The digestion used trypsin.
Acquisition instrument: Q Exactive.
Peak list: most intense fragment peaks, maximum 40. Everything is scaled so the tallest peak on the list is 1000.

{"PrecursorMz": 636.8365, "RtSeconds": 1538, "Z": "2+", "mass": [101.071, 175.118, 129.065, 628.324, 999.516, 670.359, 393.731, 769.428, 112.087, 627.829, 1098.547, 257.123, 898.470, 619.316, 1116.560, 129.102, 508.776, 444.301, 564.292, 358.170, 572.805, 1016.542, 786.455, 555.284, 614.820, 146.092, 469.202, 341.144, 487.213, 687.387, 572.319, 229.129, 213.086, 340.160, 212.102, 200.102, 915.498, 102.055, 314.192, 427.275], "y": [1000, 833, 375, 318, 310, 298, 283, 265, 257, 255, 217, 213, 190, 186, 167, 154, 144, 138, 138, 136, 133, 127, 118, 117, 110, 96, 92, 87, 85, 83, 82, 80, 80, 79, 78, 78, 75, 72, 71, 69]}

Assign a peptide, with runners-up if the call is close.
1) GAQTEVNELRR 0.99

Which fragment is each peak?
mz,ion
101.071,a(2)
102.055,imm E
112.087,imm R-17
129.065,b(2)
175.118,y(1)
200.102,int. AQ
229.129,a(3)
257.123,b(3)
314.192,y(2)-17
340.160,b(4)-18
341.144,b(4)-17
358.170,b(4)
393.731,y(6)^2+
427.275,y(3)-17
444.301,y(3)
469.202,b(5)-18
487.213,b(5)
508.776,y(8)^2+
564.292,y(9)-17^2+
572.805,y(9)^2+
627.829,prec-18^2+
628.324,prec-17^2+
670.359,y(5)-17
687.387,y(5)
769.428,y(6)-17
786.455,y(6)
898.470,y(7)-17
915.498,y(7)
999.516,y(8)-17
1016.542,y(8)
1098.547,b(10)

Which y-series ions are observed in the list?
y1, y3, y5, y6, y7, y8 and y9.

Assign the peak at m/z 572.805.
The identity of the m/z 572.805 peak is y(9)^2+: the last 9 residues (QTEVNELRR), charge 2+.

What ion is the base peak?
m/z 101.071: a(2), the first 2 residues (GA), charge 1+, minus CO.